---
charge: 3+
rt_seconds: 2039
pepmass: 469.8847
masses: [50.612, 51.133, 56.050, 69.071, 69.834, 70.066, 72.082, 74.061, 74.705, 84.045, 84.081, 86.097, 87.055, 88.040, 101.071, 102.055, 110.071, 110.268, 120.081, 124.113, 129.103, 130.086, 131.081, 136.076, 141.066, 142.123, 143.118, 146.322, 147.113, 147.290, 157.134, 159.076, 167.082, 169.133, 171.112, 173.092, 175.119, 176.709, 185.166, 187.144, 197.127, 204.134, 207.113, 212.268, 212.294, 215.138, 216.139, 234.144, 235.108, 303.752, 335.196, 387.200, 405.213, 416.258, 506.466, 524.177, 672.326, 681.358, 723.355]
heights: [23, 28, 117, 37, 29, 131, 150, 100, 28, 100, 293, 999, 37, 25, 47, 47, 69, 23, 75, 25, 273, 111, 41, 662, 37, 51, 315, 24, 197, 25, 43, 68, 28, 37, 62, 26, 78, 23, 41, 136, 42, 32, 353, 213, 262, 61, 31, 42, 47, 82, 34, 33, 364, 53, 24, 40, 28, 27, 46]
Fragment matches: 147.113 [y1] | 74.061 [y1²⁺] | 234.144 [y2] | 335.196 [y3] | 672.326 [y6] | 235.108 [b2] | 405.213 [b4] | 129.103 [y1-H2O] | 130.086 [y1-NH3] | 387.200 [b4-H2O] | 207.113 [a2] | 143.118 [int(GI-CO)] | 171.112 [int(GI)] | 173.092 [int(AT)] | 84.045 [imm. E-H2O] | 84.081 [imm. K-NH3] | 86.097 [imm. L/I] | 88.040 [imm. D] | 102.055 [imm. E] | 110.071 [imm. H] | 136.076 [imm. Y]
Hits:
* AYGIDTDHEATSK, very high
Mods: none | Calculated monoisotopic mass: 1406.6314 Da | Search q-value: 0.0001 | Protein: Adenine deaminase (ade, A0ABN9YSL0) | Position in protein: 203-215 | Precursor neutral mass: 1406.632 Da

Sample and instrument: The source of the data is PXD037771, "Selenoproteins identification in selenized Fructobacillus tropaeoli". Sample source (organism): Fructobacillus tropaeoli. Sample conditions: strain: CRL 2034; material: cell-free extract; medium: MRSf; time: 24 h growth; extract: size-exclusion chromatography selenium peak fraction, trypsin digest. Cleaved with trypsin. Run on Q Exactive HF, fragmented with HCD.